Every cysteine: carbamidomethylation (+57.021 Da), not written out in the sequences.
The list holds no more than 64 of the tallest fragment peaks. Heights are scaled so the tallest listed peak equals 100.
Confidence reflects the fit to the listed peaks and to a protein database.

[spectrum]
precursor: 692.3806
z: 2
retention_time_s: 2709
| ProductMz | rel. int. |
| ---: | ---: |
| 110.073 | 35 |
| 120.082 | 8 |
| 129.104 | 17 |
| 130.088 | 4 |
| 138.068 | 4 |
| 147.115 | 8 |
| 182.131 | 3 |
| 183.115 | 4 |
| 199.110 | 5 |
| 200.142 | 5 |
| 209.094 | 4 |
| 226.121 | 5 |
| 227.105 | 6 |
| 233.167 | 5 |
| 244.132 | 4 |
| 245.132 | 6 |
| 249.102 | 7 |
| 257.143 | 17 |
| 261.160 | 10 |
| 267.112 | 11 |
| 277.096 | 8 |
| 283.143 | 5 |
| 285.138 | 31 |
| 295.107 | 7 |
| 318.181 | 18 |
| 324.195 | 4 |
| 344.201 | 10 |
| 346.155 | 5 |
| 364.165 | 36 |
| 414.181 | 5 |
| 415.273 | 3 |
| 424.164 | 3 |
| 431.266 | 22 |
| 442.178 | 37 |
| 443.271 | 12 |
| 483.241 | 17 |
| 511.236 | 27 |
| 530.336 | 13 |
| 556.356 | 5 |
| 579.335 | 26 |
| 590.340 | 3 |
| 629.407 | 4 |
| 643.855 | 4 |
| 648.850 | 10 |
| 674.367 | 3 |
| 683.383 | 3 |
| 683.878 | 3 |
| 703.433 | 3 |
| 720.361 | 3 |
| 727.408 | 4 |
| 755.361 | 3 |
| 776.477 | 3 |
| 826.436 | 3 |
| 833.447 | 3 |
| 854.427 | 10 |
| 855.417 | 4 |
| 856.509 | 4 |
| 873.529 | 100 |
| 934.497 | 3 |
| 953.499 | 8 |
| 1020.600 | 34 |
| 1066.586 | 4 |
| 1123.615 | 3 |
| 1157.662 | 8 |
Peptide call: PEHFPFVVLGNK
Match confidence: very strong
Not ruled out: none in contention
Backbone bonds with an ion: 11 of 11 | Species: Homo sapiens
Fragment annotation: y(1) 147.115, y(2) 261.160, y(3) 318.181, y(4) 431.266, y(5) 530.336, y(6) 629.407, y(7) 776.477, y(8) 873.529, y(9) 1020.600, y(10) 1157.662, y(10)^2+ 579.335, y(11)^2+ 643.855, b(2) 227.105, b(3) 364.165, b(4) 511.236, b(6) 755.361, b(7) 854.427, b(8) 953.499, b(9) 1066.586, b(10) 1123.615, y(1)-H2O 129.104, y(1)-NH3 130.088, y(2)-NH3 244.132, y(8)-NH3 856.509, b(2)-H2O 209.094, b(3)-H2O 346.155, a(2) 199.110, a(4) 483.241, a(7) 826.436, parent-H2O^2+ 683.383, int. FP 245.132, int. EH-H2O 249.102, int. HF-CO 257.143, int. EH 267.112, int. HF 285.138, int. PFV 344.201, int. EHF 414.181, int. PFVV 443.271, int. PFVVL 556.356, imm. H 110.073, imm. F 120.082, parent-H2O^2+ iso1 683.878

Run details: Derived from Homo sapiens. The data were collected using HCD fragmentation.